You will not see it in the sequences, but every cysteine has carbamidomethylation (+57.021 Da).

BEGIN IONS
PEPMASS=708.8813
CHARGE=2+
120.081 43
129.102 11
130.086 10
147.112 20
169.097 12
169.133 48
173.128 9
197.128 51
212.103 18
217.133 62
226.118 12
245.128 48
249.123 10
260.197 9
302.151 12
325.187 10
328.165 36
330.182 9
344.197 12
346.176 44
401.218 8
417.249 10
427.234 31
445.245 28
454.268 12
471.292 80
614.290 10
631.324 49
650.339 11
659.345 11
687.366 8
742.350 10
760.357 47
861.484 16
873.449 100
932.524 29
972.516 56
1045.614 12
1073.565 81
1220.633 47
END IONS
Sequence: VPFTVLECPNLK (prob. 0.99)
Modifications: only the fixed ones
Chemical formula: C65H105N15O18S
Precursor error: -0.2 ppm
Bonds covered: 9 of 11
Matched peaks: 873.45 (y7), 1073.57 (y9), 471.29 (y4), 217.13 (int. PF-28), 972.52 (y8), 197.13 (b2), 631.32 (y5), 169.13 (a2), 245.13 (int. PF), 1220.63 (y10), 346.18 (int. PFT), 120.08 (F immonium), 328.17 (int. PFT-18), 427.23 (b4-18), 445.25 (b4), 147.11 (y1), 212.10 (int. PN), 344.20 (b3), 454.27 (y4-17), 129.10 (y1-18), 650.34 (y11-18^2), 659.35 (y11^2), 325.19 (int. PNL), 130.09 (y1-17), 249.12 (int. FT), 614.29 (y5-17), 742.35 (y6-18), 417.25 (a4), 260.20 (y2), 687.37 (int. PFTVLE)

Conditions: Sampled organism(s): Xenopus tropicalis. Sample conditions: material: whole embryo lysate, soluble fraction; genotype: wild type; treatment: uninjected control; time: stage 10. The instrument used was LTQ Orbitrap Elite.